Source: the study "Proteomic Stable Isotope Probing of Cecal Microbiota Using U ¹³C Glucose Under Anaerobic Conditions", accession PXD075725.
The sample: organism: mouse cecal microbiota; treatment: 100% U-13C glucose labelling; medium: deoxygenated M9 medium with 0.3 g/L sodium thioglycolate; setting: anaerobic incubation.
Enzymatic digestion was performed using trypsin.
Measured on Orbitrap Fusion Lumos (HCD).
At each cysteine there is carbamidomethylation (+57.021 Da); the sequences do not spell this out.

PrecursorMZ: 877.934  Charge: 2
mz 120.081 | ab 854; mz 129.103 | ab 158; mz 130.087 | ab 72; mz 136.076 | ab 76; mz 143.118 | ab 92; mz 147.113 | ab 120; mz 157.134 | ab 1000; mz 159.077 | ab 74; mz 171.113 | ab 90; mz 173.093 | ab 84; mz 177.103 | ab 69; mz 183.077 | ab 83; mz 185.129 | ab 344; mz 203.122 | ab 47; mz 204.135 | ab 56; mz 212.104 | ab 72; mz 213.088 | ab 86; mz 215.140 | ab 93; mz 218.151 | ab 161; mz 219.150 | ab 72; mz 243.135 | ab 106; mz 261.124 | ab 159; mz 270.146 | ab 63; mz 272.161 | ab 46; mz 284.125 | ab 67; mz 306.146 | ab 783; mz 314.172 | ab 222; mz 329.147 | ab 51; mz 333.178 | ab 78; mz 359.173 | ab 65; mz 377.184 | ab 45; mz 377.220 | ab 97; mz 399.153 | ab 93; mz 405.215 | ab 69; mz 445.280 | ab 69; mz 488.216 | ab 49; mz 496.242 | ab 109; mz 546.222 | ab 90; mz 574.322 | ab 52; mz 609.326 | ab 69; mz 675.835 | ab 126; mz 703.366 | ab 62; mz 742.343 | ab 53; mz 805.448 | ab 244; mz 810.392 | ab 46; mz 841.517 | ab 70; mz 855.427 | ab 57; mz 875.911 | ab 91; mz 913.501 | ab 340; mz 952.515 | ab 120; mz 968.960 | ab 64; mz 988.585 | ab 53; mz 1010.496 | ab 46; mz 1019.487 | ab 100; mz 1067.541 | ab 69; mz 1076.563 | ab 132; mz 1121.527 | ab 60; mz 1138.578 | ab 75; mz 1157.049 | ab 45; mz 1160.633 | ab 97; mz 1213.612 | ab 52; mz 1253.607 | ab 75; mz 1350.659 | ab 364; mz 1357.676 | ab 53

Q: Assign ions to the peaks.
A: 120.081 (immonium F); 129.103 (y1-H2O+); 130.087 (y1-NH3+); 136.076 (immonium Y); 147.113 (y1+); 159.077 (b2+); 284.125 (internal-PDA); 306.146 (b3+); 333.178 (y3+); 377.220 (a4+); 399.153 (internal-PDAD); 405.215 (b4+); 496.242 (y4+); 546.222 (internal-PDADF); 609.326 (y5+); 675.835 (y12++); 805.448 (y7+); 952.515 (y8+); 1067.541 (y9+); 1138.578 (y10+); 1253.607 (y11+); 1350.659 (y12+)

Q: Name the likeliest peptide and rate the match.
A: TGFVPDADFPVIYGEK
P(correct): 99%
Other candidates: none
Probable co-eluting peptide: VATGLTADCTQLEIGDFPLKAVEGK (3+, m/z 878.45): 171.113 (b2+); 204.135 (y2+); 272.161 (b3+); 841.517 (y8+); 988.585 (y9+); 1160.633 (y11+)